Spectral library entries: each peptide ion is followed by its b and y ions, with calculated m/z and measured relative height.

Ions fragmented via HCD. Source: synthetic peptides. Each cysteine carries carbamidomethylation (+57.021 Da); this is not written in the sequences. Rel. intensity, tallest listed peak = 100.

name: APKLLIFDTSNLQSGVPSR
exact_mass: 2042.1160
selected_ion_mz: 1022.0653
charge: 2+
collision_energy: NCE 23
mass: [169.097,175.119,297.192,359.204,410.276,458.272,515.294,523.360,602.326,636.444,730.384,783.513,843.468,898.540,938.020,957.511,986.547,999.587,1044.543,1086.619,1145.591,1200.662,1260.618,1313.746,1407.686,1441.805,1520.770,1528.837,1633.854,1684.927,1746.938]
ab: [2,4,12,100,20,4,8,38,19,61,15,26,8,24,39,11,8,10,18,6,28,7,35,9,72,9,38,5,24,55,14]
annotation: ["b2","y1","b3","y3","b4","y4","y5","b5","y6","b6","y7","b7","y8","b8","y17^2+","y9","y18^2+","b9","y10","b10","y11","b11","y12","b12","y13","b13","y14","b14","y15","b16","y16"]

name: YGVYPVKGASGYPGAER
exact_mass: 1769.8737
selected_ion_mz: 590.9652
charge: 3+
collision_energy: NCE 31
mass: [175.119,221.092,265.140,320.160,375.199,432.220,483.224,511.769,529.273,546.775,596.309,644.836,679.345,692.336,726.367,749.358,775.902,804.412,836.390,864.461,907.427,935.499,964.448,1079.552,1092.543,1191.612,1242.615,1288.664]
ab: [12,49,56,33,4,25,3,1,100,44,7,65,2,5,43,14,3,25,21,2,7,1,52,11,16,6,3,5]
annotation: ["y1","b2","y5^2+","b3","y3","y4","b4","b10^2+","y5","y11^2+","y12^2+","y13^2+","b6","y6","y14^2+","y7","y15^2+","y16^2+","y8","b8","y9","b9","y10","b11","y11","y12","b12","y13"]

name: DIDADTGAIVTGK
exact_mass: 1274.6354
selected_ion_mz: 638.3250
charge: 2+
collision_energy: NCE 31
mass: [147.113,204.134,229.118,305.182,344.145,404.250,517.334,645.393,746.441,861.468,932.505,1047.532]
ab: [73,41,65,42,48,46,25,24,44,64,62,100]
annotation: ["y1","y2","b2","y3","b3","y4","y5","y7","y8","y9","y10","y11"]

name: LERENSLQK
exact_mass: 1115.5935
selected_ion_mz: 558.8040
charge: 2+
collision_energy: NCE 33
mass: [147.113,243.134,275.171,365.180,388.255,437.741,475.287,485.751,528.278,589.330,642.321,718.373,729.353,842.437,970.495,1003.517]
ab: [70,8,21,11,6,11,4,6,8,3,12,4,66,100,59,4]
annotation: ["y1","b2","y2","b6^2+","y3","y7^2+","y4","b8^2+","b4","y5","b5","y6","b6","b7","b8","y8"]

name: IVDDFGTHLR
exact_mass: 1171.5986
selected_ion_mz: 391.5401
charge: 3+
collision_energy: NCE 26
mass: [175.119,213.135,213.160,263.658,288.203,292.169,328.187,365.703,423.217,425.262,443.209,443.214,480.730,499.751,526.310,530.265,583.331,730.399,845.426,885.410,960.453]
ab: [19,6,18,7,19,16,1,74,31,29,2,2,80,1,24,34,100,35,21,1,18]
annotation: ["y1","y3^2+","b2","y4^2+","y2","y5^2+","b3","y6^2+","y7^2+","y3","b8^2+","b4","y8^2+","b9^2+","y4","y9^2+","y5","y6","y7","b8","y8"]

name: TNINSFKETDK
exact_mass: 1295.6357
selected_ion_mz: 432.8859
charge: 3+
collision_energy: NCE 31
mass: [147.113,216.098,262.140,310.666,363.187,427.716,484.738,492.230,518.259,541.280,598.301,620.325,767.393,854.425,968.468]
ab: [95,63,16,11,39,48,100,58,11,95,47,35,36,50,53]
annotation: ["y1","b2","y2","y5^2+","y3","y7^2+","y8^2+","y4","b9^2+","y9^2+","y10^2+","y5","y6","y7","y8"]

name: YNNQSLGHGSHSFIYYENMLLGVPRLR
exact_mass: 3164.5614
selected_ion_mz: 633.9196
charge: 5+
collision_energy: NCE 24
mass: [175.119,278.114,349.227,405.769,462.311,477.213,487.606,514.908,527.831,541.961,569.262,584.853,628.678,641.782,649.374,730.906,751.393,771.858,812.437,853.390,868.979,934.921,1056.464]
ab: [17,19,14,39,71,31,21,33,23,14,19,100,34,10,93,80,38,41,78,51,20,16,12]
annotation: ["y1","b2","y6^2+","y7^2+","y8^2+","b13^3+","y12^3+","b14^3+","y9^2+","y13^3+","b15^3+","y10^2+","y15^3+","b12^2+","y11^2+","y12^2+","y19^3+","b14^2+","y13^2+","b15^2+","y14^2+","b16^2+","b18^2+"]

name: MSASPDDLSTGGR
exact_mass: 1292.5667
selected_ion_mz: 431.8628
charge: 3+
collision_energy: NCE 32
mass: [175.119,219.080,232.140,289.162,290.117,377.149,390.210,459.220,474.202,477.242,589.229,590.326,704.256,705.353,820.380]
ab: [21,47,7,34,30,57,35,38,9,100,14,8,33,4,6]
annotation: ["y1","b2","y2","y3","b3","b4","y4","y9^2+","b5","y5","b6","y6","b7","y7","y8"]

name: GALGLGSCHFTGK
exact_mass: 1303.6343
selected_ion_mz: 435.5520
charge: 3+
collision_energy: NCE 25
mass: [129.066,147.113,204.134,242.150,295.158,299.171,305.182,375.174,412.255,418.690,447.200,452.250,469.277,503.742,532.253,588.795,589.309,624.314,749.340,836.372,893.393,1006.477,1063.499]
ab: [9,4,5,5,1,4,5,2,1,5,42,5,1,28,100,35,22,1,3,3,12,1,1]
annotation: ["b2","y1","y2","b3","y5^2+","b4","y3","y6^2+","b5","y7^2+","y8^2+","y4","b6","y9^2+","y10^2+","y11^2+","y5","y12^2+","y6","y7","y8","y9","y10"]

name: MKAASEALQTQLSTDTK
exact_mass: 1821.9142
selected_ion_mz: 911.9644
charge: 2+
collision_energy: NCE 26
mass: [248.160,260.143,331.180,464.235,551.267,618.292,689.329,802.413,838.912,893.457,930.471,1021.516,1134.600,1205.637,1272.662,1334.680,1359.694,1421.712,1563.786,1575.768]
ab: [28,61,26,18,56,21,61,61,25,68,26,100,69,89,63,22,21,65,75,63]
annotation: ["y2","b2","b3","y4","y5","b6","b7","b8","b16^2+","y8","b9","y9","y10","y11","b12","y12","b13","y13","y15","b15"]

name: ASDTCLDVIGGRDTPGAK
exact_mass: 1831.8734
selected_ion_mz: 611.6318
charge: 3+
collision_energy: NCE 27
mass: [147.113,159.076,274.103,372.224,375.151,429.725,486.267,535.182,588.299,593.315,648.266,649.857,729.872,780.396,837.909,858.443,881.425,971.527]
ab: [12,25,7,4,9,9,10,3,9,43,4,57,78,67,100,6,36,4]
annotation: ["y1","b2","b3","y4","b4","y9^2+","y10^2+","b5","y6","y12^2+","b6","y13^2+","y14^2+","y15^2+","y16^2+","y9","y17^2+","y10"]